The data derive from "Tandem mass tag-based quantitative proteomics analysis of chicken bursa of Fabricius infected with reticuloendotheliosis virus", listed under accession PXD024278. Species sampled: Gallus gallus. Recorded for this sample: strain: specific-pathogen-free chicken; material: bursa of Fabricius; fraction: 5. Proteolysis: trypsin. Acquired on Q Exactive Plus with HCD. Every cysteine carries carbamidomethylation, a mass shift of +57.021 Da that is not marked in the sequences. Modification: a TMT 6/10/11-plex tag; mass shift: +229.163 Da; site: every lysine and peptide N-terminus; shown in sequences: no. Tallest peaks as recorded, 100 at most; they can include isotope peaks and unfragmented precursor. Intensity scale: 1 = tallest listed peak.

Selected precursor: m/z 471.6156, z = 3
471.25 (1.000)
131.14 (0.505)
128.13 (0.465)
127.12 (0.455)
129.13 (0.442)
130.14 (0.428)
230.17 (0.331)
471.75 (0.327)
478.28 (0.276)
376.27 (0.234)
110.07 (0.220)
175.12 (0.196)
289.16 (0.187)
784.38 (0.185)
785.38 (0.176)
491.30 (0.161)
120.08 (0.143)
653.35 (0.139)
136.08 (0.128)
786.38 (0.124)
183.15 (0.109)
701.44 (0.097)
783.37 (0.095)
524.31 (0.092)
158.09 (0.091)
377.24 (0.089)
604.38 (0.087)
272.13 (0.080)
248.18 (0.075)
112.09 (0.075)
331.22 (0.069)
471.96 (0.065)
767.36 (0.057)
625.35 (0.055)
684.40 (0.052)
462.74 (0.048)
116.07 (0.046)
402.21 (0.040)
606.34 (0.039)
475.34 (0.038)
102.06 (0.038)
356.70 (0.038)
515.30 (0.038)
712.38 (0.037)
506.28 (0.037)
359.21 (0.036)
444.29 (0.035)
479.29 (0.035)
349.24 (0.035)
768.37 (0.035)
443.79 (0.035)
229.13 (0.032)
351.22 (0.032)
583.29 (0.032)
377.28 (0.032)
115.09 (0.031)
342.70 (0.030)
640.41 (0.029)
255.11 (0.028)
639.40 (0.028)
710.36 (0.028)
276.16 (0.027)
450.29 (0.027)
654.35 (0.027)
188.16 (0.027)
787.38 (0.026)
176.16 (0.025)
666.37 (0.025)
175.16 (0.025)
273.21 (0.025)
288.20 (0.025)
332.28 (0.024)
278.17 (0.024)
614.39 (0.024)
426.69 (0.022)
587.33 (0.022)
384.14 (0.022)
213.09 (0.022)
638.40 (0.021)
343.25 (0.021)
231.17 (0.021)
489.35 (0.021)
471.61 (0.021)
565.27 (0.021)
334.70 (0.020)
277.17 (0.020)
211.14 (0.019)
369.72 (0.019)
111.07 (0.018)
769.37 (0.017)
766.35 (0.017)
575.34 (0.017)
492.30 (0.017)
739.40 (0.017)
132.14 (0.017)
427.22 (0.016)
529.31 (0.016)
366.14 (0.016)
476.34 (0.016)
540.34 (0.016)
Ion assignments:
| m/z | ion |
|---|---|
| 110.07 | imm. H |
| 111.07 | imm. H M+1 |
| 120.08 | imm. F |
| 127.12 | reporter |
| 128.13 | reporter |
| 129.13 | reporter |
| 130.14 | reporter |
| 131.14 | reporter |
| 132.14 | reporter M+1 |
| 230.17 | tag ion |
| 231.17 | tag ion M+1 |
| 331.22 | b_1+ |
| 351.22 | y_4++ |
| 356.70 | b_4++ |
| 376.27 | y_1+ |
| 377.28 | y_1+ M+1 |
| 450.29 | a_2+ |
| 471.61 | parent+++ |
| 478.28 | b_2+ |
| 479.29 | b_2+ M+1 |
| 491.30 | y_2+ |
| 492.30 | y_2+ M+1 |
| 575.34 | b_3+ |
| 604.38 | y_3+ |
| 701.44 | y_4+ |
Peptide matches:
1. TFPHPIDK (prob. 0.99)
Mods: only the fixed ones
Calculated monoisotopic mass: 1411.8229 Da
Precursor error: +1.4 ppm
Matched intensity: 46%
Backbone bonds with an ion: 7 of 7
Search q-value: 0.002
Organism: Gallus gallus